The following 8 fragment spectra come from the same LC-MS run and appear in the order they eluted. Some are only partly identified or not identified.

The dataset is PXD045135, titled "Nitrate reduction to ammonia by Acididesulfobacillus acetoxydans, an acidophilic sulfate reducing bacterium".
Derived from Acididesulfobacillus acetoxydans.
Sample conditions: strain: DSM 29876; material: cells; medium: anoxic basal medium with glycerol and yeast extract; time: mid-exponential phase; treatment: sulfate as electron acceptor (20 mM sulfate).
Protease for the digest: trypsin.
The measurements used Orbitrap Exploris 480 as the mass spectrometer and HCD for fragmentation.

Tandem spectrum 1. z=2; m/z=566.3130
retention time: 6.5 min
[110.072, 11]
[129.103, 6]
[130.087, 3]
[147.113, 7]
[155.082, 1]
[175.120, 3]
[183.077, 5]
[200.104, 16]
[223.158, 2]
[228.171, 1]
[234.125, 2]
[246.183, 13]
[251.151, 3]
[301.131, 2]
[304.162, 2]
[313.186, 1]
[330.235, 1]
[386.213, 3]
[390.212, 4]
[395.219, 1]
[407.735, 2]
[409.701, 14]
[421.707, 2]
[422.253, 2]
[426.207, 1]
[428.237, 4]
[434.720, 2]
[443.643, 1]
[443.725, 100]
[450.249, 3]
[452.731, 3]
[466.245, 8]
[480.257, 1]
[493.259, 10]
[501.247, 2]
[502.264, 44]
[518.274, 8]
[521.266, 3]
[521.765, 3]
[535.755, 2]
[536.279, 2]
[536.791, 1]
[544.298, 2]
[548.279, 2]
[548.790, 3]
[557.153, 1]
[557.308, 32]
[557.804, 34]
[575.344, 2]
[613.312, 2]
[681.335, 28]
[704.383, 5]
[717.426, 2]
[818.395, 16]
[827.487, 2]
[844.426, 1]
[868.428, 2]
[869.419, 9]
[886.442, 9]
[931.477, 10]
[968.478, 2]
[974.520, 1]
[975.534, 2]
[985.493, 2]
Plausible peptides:
1) RRDELTDVK (99%)
Interpreted peaks: 129.103 [y1-H2O]; 130.087 [y1-NH3]; 147.113 [y1]; 228.171 [y2-H2O]; 246.183 [y2]; 386.213 [b6^2+]; 428.237 [b3]; 434.720 [b7-H2O^2+]; 443.725 [b7^2+]; 493.259 [b8^2+]; 557.308 [p-H2O^2+]; 557.804 [p-NH3^2+]; 575.344 [y5]; 704.383 [y6]; 868.428 [b7-H2O]; 869.419 [b7-NH3]; 886.442 [b7]; 968.478 [b8-NH3]

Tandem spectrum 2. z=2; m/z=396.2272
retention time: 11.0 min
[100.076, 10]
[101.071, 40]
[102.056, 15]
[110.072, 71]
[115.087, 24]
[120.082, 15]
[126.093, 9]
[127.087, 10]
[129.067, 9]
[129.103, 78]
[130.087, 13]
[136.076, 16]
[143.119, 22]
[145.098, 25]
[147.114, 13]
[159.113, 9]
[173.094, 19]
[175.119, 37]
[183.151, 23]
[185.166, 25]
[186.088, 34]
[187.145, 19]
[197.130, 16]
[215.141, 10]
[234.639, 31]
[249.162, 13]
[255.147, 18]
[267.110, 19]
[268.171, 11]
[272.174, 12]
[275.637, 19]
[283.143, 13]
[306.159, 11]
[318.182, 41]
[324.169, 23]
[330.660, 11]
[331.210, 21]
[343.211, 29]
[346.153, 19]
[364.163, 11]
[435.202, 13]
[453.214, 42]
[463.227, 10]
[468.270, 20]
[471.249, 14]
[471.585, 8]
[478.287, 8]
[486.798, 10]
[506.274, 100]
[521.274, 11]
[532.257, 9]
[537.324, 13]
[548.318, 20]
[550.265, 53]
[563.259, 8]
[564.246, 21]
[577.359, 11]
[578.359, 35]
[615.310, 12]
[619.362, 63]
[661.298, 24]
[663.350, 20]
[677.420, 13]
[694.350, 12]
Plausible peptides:
1) ATLYAPR (98%)
Interpreted peaks: 136.076 [imm. Y]; 145.098 [a2]; 173.094 [b2]; 175.119 [y1]; 255.147 [y2-NH3]; 268.171 [b3-H2O]; 272.174 [y2]; 343.211 [y3]; 506.274 [y4]; 619.362 [y5]

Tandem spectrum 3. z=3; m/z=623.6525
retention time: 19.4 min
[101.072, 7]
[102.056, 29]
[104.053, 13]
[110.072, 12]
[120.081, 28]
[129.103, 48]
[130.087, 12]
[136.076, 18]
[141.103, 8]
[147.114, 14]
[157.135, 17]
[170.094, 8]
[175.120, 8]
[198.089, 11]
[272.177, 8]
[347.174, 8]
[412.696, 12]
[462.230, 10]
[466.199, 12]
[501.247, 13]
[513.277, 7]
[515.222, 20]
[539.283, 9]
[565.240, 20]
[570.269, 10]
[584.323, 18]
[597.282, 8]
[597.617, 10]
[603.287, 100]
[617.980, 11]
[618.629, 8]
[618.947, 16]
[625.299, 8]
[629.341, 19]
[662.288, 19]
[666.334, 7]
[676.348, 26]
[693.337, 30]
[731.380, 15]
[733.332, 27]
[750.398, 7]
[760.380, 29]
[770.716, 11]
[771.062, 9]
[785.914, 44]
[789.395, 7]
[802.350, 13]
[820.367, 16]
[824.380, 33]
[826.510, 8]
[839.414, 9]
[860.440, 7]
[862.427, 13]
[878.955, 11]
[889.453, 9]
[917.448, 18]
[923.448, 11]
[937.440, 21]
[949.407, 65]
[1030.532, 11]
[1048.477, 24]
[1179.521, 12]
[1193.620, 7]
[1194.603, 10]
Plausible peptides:
1) VRQEAFEGLYHTYQK (99%)
Interpreted peaks: 101.072 [imm. Q]; 102.056 [imm. E]; 110.072 [imm. H]; 120.081 [imm. F]; 129.103 [y1-H2O]; 130.087 [y1-NH3]; 136.076 [imm. Y]; 147.114 [y1]; 513.277 [b4]; 539.283 [y4]; 584.323 [b5]; 617.980 [p-NH3^3+]; 676.348 [y5]; 731.380 [b6]; 839.414 [y6]; 860.440 [b7]; 889.453 [a8]; 917.448 [b8]; 1030.532 [b9]
Further peaks fit a co-eluting peptide: RQDDFASEVMKEM[+15.9949]NR (3+), giving 175.120 [y1]; 515.222 [b4]; 565.240 [y4]; 662.288 [b5]; 693.337 [y5]; 733.332 [b6]; 824.380 [y6]; 923.448 [y7]; 949.407 [b8]; 1048.477 [b9]; 1179.521 [b10]

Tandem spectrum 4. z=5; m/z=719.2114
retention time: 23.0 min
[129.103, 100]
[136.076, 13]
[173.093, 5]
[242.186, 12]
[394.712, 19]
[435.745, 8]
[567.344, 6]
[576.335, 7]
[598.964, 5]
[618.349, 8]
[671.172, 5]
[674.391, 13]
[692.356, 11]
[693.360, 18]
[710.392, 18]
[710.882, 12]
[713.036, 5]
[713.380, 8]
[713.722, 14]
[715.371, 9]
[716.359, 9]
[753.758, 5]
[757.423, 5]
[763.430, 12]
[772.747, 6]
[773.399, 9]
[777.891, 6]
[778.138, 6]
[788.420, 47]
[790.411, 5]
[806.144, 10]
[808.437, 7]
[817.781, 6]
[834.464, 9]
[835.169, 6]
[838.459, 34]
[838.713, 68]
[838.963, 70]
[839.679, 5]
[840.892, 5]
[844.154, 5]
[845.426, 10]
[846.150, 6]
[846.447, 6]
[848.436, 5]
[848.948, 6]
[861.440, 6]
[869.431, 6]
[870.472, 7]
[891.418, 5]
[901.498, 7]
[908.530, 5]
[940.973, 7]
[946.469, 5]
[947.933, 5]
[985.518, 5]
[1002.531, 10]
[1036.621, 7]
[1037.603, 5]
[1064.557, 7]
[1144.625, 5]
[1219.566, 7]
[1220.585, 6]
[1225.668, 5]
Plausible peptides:
1) IKPLDDRVLVKPVDPVEKTQSGIYLPDTAKEK (60%)
2) none of these (40%)
Interpreted peaks: 129.103 [y1-H2O]; 136.076 [imm. Y]; 242.186 [b2]; 394.712 [y7^2+]; 567.344 [b5]; 576.335 [y5]; 788.420 [y7]; 901.498 [y8]; 1002.531 [y18^2+]; 1064.557 [y9]

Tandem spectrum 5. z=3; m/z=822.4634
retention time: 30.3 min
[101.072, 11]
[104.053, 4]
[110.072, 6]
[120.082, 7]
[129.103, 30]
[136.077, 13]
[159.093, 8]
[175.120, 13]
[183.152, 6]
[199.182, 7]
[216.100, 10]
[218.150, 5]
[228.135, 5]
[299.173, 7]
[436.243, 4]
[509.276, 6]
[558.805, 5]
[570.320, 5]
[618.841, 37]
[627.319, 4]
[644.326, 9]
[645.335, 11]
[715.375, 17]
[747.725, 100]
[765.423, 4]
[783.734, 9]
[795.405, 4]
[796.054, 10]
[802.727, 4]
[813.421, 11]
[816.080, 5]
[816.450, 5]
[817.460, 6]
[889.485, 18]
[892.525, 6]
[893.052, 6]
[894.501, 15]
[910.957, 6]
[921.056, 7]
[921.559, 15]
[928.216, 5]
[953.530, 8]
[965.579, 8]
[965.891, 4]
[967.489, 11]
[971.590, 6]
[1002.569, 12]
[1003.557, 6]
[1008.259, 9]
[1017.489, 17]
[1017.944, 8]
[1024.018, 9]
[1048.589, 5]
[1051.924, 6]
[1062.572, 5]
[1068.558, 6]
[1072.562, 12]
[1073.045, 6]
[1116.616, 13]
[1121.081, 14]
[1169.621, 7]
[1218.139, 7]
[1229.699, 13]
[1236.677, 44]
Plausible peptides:
1) KGDFLGATVQVIPHITNEIKER (90%)
Interpreted peaks: 101.072 [imm. Q]; 110.072 [imm. H]; 120.082 [imm. F]; 175.120 [y1]; 216.100 [b4-NH3^2+]; 436.243 [b9-H2O^2+]; 509.276 [b10^2+]; 558.805 [b11^2+]; 570.320 [y9^2+]; 618.841 [y10^2+]; 816.450 [p-H2O^3+]; 889.485 [b9]; 1002.569 [y8]; 1116.616 [b11]; 1229.699 [b12]; 1236.677 [y10]

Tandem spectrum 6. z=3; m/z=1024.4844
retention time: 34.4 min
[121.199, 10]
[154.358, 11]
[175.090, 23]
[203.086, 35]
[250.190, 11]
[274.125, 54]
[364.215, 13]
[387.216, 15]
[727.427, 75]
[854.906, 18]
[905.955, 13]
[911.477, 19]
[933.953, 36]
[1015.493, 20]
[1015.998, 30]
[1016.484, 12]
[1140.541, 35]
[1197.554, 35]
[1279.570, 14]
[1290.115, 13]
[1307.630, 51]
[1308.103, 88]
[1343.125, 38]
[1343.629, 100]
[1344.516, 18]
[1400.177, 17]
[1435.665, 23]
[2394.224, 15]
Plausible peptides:
1) AMALAGYNSYYGTGSDTPYFVDPLRGER (90%)
Interpreted peaks: 175.090 [a2]; 203.086 [b2]; 274.125 [b3]; 364.215 [y6^2+]; 727.427 [y6]; 933.953 [y17^2+]; 1015.493 [y18^2+]; 1015.998 [y18^2+ M+1]; 1140.541 [y20^2+]; 1197.554 [y21^2+]; 1343.125 [y24^2+]; 1343.629 [y24^2+ M+1]

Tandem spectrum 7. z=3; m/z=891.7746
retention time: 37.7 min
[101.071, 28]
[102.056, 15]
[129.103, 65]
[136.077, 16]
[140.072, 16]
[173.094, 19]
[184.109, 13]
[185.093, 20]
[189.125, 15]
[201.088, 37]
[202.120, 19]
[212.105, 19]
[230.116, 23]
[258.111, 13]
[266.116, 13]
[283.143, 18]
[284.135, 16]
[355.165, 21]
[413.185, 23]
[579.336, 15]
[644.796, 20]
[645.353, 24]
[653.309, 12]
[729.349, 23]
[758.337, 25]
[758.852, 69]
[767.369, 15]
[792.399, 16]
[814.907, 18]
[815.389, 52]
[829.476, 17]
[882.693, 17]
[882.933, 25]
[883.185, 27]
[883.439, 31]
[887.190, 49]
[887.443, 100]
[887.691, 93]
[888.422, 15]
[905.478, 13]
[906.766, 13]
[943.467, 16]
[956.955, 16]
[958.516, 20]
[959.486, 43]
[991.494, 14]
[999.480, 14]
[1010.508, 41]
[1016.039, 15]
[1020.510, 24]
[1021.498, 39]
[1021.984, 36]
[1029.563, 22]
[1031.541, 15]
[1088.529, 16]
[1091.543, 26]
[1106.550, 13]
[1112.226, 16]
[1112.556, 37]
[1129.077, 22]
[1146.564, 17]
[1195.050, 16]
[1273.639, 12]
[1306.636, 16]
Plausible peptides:
1) AETDPALDRDIAVSQADIDNLMATK (90%)
Interpreted peaks: 101.071 [imm. Q]; 102.056 [imm. E]; 129.103 [y1-H2O]; 173.094 [a2]; 201.088 [b2]; 792.399 [y7]; 905.478 [y8]; 1020.510 [y9]; 1091.543 [y10]; 1112.556 [b21^2+]; 1129.077 [y21^2+]; 1306.636 [y12]

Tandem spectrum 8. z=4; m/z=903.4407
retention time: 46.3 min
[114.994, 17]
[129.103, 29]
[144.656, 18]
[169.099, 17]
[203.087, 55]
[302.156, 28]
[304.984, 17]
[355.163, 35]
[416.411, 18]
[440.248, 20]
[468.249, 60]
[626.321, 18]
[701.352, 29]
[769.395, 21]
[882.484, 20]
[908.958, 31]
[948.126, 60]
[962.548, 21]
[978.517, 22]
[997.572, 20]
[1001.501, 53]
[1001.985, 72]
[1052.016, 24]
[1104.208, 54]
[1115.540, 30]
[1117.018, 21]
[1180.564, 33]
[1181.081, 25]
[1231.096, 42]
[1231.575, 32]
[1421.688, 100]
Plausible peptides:
1) MAVPAEGIPGDLTEEVGEYAYAKMEEAVRVEEK (60%)
2) none of these (40%)
Interpreted peaks: 129.103 [y1-H2O]; 203.087 [b2]; 302.156 [b3]; 355.163 [internal PAEG]; 468.249 [internal PAEGI]; 769.395 [b8]; 948.126 [y25^3+]; 1115.540 [y19^2+]; 1421.688 [y25^2+]